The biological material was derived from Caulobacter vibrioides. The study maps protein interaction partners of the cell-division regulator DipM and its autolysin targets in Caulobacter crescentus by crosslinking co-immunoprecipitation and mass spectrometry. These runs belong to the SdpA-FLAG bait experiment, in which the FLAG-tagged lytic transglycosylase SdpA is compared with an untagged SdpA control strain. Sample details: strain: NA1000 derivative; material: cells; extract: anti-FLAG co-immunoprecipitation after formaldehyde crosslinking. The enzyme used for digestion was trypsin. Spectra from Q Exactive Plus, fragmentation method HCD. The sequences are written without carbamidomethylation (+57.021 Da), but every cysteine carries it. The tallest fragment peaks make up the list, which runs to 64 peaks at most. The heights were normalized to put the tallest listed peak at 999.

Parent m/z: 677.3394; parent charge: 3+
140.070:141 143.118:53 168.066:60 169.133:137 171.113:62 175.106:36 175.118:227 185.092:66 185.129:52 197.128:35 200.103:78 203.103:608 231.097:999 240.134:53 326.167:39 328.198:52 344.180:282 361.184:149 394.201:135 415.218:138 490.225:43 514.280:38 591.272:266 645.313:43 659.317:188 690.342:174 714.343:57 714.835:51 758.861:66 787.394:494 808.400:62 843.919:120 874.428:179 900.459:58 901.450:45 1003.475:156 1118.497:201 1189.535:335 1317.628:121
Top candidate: TELAVAQKADESPVTEADR
ID confidence: firm, 99%
Mods: none | Formula: C84H140N24O34 | Calculated mass: 2028.9964 Da | Mass error: -0.0 ppm | Cleavages seen: 15 of 18 | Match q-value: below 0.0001 | From protein: 3'(2'),5'-bisphosphate nucleotidase CysQ (cysQ, A0A0H3CCK9) | Location: 35-53 | Species: Caulobacter vibrioides | Measured neutral mass: 2028.996 Da | Order taken from the database: T1-E2, A6-Q7, A17-D18
Labelled peaks:
140.070 141 unassigned
143.118 53 AV-CO internal
168.066 60 unassigned
169.133 137 PV-CO internal
171.113 62 AV internal
175.106 36 unassigned
175.118 227 y1
185.092 66 SP internal
185.129 52 LA internal
197.128 35 PV internal
200.103 78 AQ internal
203.103 608 a2
231.097 999 b2
240.134 53 unassigned
326.167 39 b3-H2O
328.198 52 AQK internal
344.180 282 b3
361.184 149 y3
394.201 135 y7 2+
415.218 138 b4
490.225 43 y4
514.280 38 b5
591.272 266 y5
645.313 43 unassigned
659.317 188 y12 2+
690.342 174 y6
714.343 57 y13-H2O 2+
714.835 51 y13-NH3 2+
758.861 66 y14 2+
787.394 494 y7
808.400 62 y15 2+
843.919 120 y16 2+
874.428 179 y8
900.459 58 y17 2+
901.450 45 unassigned
1003.475 156 y9
1118.497 201 y10
1189.535 335 y11
1317.628 121 y12